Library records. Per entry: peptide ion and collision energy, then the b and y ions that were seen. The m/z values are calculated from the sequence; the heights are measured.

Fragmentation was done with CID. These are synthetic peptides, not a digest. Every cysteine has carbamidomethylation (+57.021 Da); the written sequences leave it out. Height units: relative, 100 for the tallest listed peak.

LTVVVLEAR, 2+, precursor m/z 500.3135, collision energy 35
175.119 6 y1
215.139 27 b2
246.156 18 y2
314.207 9 b3
375.199 56 y3
393.248 20 y7(2+)
413.276 54 b4
443.771 4 y8(2+)
488.283 94 y4
512.344 31 b5
587.351 100 y5
625.428 28 b6
686.420 82 y6
754.471 15 b7
785.488 97 y7
825.508 6 b8
886.536 5 y8

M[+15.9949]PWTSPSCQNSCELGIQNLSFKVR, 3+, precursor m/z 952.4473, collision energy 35
402.282 2 y3
431.175 5 b3
432.259 2 y7(2+)
496.288 3 y8(2+)
532.222 4 b4
549.351 3 y4
552.830 2 y9(2+)
581.341 5 y10(2+)
619.254 5 b5
636.383 8 y5
637.883 9 y11(2+)
702.404 2 y12(2+)
749.467 4 y6
782.419 4 y13(2+)
803.339 2 b7
825.935 3 y14(2+)
863.510 8 y7
882.957 7 y15(2+)
991.568 12 y8
1027.001 6 y17(2+)
1070.517 8 y18(2+)
1091.428 1 b9
1104.652 4 y9
1119.044 100 y19(2+)
1161.674 11 y10
1162.560 70 y20(2+)
1205.471 4 b10
1213.084 90 y21(2+)
1274.758 5 y11
1306.123 19 y22(2+)
1341.111 2 b23(2+)
1354.650 5 y23(2+)
1403.801 2 y12
1563.831 1 y13

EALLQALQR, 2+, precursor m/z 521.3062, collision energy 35
175.119 14 y1
201.087 9 b2
303.178 44 y2
308.182 2 y5(2+)
314.171 18 b3
364.724 16 y6(2+)
416.262 38 y3
421.266 23 y7(2+)
427.255 14 b4
456.785 1 y8(2+)
487.299 100 y4
555.314 9 b5
615.357 100 y5
626.351 7 b6
728.441 34 y6
739.435 10 b7
841.525 10 y7
867.493 9 b8

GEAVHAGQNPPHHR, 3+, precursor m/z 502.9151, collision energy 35
175.119 8 y1
187.071 12 b2
225.122 4 y3(2+)
258.108 22 b3
273.648 5 y4(2+)
283.140 2 b6(2+)
311.651 2 b7(2+)
312.178 15 y2
322.175 58 y5(2+)
357.177 7 b4
379.196 14 y6(2+)
432.702 5 b9(2+)
443.226 1 y7(2+)
449.237 11 y3
471.736 35 y8(2+)
481.228 21 b10(2+)
494.236 21 b5
507.255 4 y9(2+)
546.290 38 y4
565.273 15 b6
575.784 100 y10(2+)
598.284 7 b12(2+)
622.294 2 b7
625.318 21 y11(2+)
643.342 37 y5
660.837 34 y12(2+)
666.813 21 b13(2+)
750.353 9 b8
757.385 5 y6
864.396 28 b9
942.465 2 y8

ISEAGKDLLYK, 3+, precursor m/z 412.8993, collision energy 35
201.123 4 b2
310.176 1 y2
401.203 2 b4
423.260 1 y3
454.266 7 y8(2+)
518.787 27 y9(2+)
536.344 1 y4
545.793 2 b10(2+)
562.303 100 y10(2+)

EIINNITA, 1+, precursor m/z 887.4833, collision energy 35
470.261 4 b4
532.273 6 y5
584.304 24 b5
645.357 12 y6
697.388 100 b6
798.436 31 b7

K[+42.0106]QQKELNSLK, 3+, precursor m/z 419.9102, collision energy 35
130.602 11 y2(2+)
147.113 23 y1
231.140 1 y4(2+)
260.197 9 y2
278.166 10 b4(2+)
287.682 8 y5(2+)
299.171 51 b2
342.687 59 b5(2+)
347.229 35 y3
352.203 4 y6(2+)
399.229 70 b6(2+)
416.250 2 y7(2+)
427.230 18 b3
456.251 8 b7(2+)
461.272 100 y4
480.280 41 y8(2+)
499.767 28 b8(2+)
544.309 25 y9(2+)
555.325 23 b4
556.309 20 b9(2+)
574.356 73 y5
684.367 33 b5
703.398 33 y6
797.452 5 b6
831.493 2 y7
998.527 2 b8

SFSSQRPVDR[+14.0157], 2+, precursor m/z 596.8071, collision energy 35
189.135 26 y1
235.108 5 b2
304.162 3 y2
322.140 2 b3
328.696 3 y5(2+)
392.725 3 y6(2+)
409.172 1 b4
436.241 3 y7(2+)
479.757 5 y8(2+)
500.283 33 y4
502.743 5 b9(2+)
537.230 2 b5
553.291 3 y9(2+)
656.384 2 y5
693.331 19 b6
790.384 1 b7
889.453 6 b8
1004.480 100 b9

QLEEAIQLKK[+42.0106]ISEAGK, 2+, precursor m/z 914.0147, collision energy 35
275.171 19 y3
371.193 10 b3
404.214 19 y4
491.246 84 y5
500.235 10 b4
508.311 3 y9(2+)
527.301 2 b9(2+)
571.272 22 b5
572.340 11 y10(2+)
604.330 47 y6
612.353 6 b10(2+)
628.882 12 y11(2+)
664.401 9 y12(2+)
668.895 8 b11(2+)
684.356 25 b6
712.411 2 b12(2+)
728.922 48 y13(2+)
774.436 88 y7
776.933 14 b13(2+)
793.443 57 y14(2+)
812.415 29 b7
840.962 23 b15(2+)
849.985 35 y15(2+)
902.531 72 y8
925.499 18 b8
1015.615 69 y9
1053.594 15 b9
1143.673 100 y10
1223.699 17 b10
1256.757 48 y11
1327.794 38 y12
1336.783 35 b11
1423.816 7 b12
1456.837 17 y13
1552.858 16 b13
1585.880 10 y14
1623.895 10 b14
1680.917 2 b15
1698.964 1 y15

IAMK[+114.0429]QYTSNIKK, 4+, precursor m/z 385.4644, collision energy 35
130.102 1 y3(3+)
147.113 2 y1
185.128 14 b2
275.208 1 y2
279.657 9 b4(2+)
285.164 4 y7(3+)
295.187 4 y5(2+)
316.169 5 b3
327.850 4 y8(3+)
343.686 10 b5(2+)
345.711 29 y6(2+)
408.563 9 y9(3+)
425.218 4 b6(2+)
427.243 54 y7(2+)
452.243 100 y10(3+)
464.915 7 b11(3+)
475.742 96 b7(2+)
491.272 9 y8(2+)
502.335 5 y4
519.258 2 b8(2+)
558.307 2 b4
589.367 4 y5
612.341 4 y9(2+)
686.365 2 b5
690.414 1 y6

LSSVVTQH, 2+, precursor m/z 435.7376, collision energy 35
156.077 17 y1
201.123 38 b2
242.629 2 y4(2+)
284.135 4 y2
288.155 2 b3
335.680 11 y6(2+)
379.196 4 y7(2+)
385.183 49 y3
387.224 15 b4
484.251 83 y4
486.292 15 b5
583.320 21 y5
587.340 2 b6
670.352 100 y6
715.398 6 b7
757.384 17 y7